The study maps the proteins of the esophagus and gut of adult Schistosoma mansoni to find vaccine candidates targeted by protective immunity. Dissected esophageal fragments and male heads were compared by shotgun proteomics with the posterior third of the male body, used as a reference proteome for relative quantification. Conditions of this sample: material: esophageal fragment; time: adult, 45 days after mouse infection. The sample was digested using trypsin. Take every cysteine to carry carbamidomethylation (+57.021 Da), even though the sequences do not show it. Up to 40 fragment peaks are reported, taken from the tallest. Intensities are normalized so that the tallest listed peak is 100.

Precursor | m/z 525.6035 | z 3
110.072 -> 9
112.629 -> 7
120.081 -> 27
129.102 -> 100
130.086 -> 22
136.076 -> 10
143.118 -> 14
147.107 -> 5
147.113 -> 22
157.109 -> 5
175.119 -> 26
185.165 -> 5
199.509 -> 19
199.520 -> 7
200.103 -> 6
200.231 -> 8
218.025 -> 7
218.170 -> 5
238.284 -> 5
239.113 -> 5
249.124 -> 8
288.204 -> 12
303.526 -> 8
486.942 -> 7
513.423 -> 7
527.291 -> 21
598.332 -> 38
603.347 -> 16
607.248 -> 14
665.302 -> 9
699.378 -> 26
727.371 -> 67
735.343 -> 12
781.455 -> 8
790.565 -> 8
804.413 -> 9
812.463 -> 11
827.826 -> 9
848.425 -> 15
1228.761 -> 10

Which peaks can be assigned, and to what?
147.113 (y1) | 607.248 (y5) | 735.343 (y6) | 848.425 (y7) | 527.291 (b4) | 598.332 (b5) | 727.371 (b6) | 129.102 (y1-H2O) | 130.086 (y1-NH3) | 699.378 (a6)

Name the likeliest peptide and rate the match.
#1 RQLEAELKDCNAK, probability 99%

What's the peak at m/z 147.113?
m/z 147.113 is identified as y1, representing the last residue (K), charge 1+.

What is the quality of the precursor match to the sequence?
Since the calculated m/z is 525.6034, the error works out to +0.3 ppm.

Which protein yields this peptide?
Paramyosin (A0A3Q0KEE5), residues 704 to 716.

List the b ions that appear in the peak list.
b4, b5 and b6.